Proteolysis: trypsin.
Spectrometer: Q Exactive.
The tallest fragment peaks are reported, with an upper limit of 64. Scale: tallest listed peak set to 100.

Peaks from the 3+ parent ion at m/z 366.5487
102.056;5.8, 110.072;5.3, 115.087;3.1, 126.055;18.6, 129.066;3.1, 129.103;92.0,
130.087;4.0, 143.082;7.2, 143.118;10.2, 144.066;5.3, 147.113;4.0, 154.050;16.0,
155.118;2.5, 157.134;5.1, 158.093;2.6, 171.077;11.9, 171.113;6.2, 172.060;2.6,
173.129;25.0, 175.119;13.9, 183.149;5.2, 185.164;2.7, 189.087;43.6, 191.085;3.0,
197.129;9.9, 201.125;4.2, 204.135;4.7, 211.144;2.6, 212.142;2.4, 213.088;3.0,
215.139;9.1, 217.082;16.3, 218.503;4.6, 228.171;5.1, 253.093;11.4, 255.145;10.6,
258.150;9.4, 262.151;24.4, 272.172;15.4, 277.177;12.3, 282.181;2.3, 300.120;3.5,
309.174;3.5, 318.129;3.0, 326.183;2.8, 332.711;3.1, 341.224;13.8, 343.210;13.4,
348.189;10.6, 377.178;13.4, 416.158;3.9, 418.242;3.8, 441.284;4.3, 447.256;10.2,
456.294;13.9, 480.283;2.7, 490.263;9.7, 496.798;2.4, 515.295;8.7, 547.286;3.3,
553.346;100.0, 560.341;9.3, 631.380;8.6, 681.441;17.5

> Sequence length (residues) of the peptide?
10 residues.

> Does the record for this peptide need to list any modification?
No, none to report.

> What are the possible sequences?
{"SETVKPLAPR": "99%"}

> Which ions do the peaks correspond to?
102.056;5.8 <imm. E>, 110.072;5.3 <unassigned>, 115.087;3.1 <unassigned>, 126.055;18.6 <unassigned>, 129.066;3.1 <unassigned>, 129.103;92.0 <unassigned>,
130.087;4.0 <unassigned>, 143.082;7.2 <unassigned>, 143.118;10.2 <unassigned>, 144.066;5.3 <unassigned>, 147.113;4.0 <unassigned>, 154.050;16.0 <unassigned>,
155.118;2.5 <unassigned>, 157.134;5.1 <unassigned>, 158.093;2.6 <y1-NH3>, 171.077;11.9 <unassigned>, 171.113;6.2 <unassigned>, 172.060;2.6 <unassigned>,
173.129;25.0 <int(TV-CO)>, 175.119;13.9 <y1>, 183.149;5.2 <int(PL-CO)>, 185.164;2.7 <unassigned>, 189.087;43.6 <a2>, 191.085;3.0 <unassigned>,
197.129;9.9 <unassigned>, 201.125;4.2 <int(TV)>, 204.135;4.7 <unassigned>, 211.144;2.6 <int(PL)>, 212.142;2.4 <unassigned>, 213.088;3.0 <unassigned>,
215.139;9.1 <unassigned>, 217.082;16.3 <b2>, 218.503;4.6 <unassigned>, 228.171;5.1 <int(VK)>, 253.093;11.4 <unassigned>, 255.145;10.6 <y2-NH3>,
258.150;9.4 <unassigned>, 262.151;24.4 <unassigned>, 272.172;15.4 <y2>, 277.177;12.3 <y5(2+)>, 282.181;2.3 <int(PLA)>, 300.120;3.5 <b3-H2O>,
309.174;3.5 <unassigned>, 318.129;3.0 <b3>, 326.183;2.8 <y3-NH3>, 332.711;3.1 <y6-NH3(2+)>, 341.224;13.8 <y6(2+)>, 343.210;13.4 <y3>,
348.189;10.6 <unassigned>, 377.178;13.4 <unassigned>, 416.158;3.9 <unassigned>, 418.242;3.8 <unassigned>, 441.284;4.3 <y8(2+)>, 447.256;10.2 <unassigned>,
456.294;13.9 <y4>, 480.283;2.7 <unassigned>, 490.263;9.7 <unassigned>, 496.798;2.4 <y9-H2O(2+)>, 515.295;8.7 <unassigned>, 547.286;3.3 <unassigned>,
553.346;100.0 <y5>, 560.341;9.3 <unassigned>, 631.380;8.6 <unassigned>, 681.441;17.5 <y6>

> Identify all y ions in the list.
y1, y2, y3, y4, y5, y6 and y8.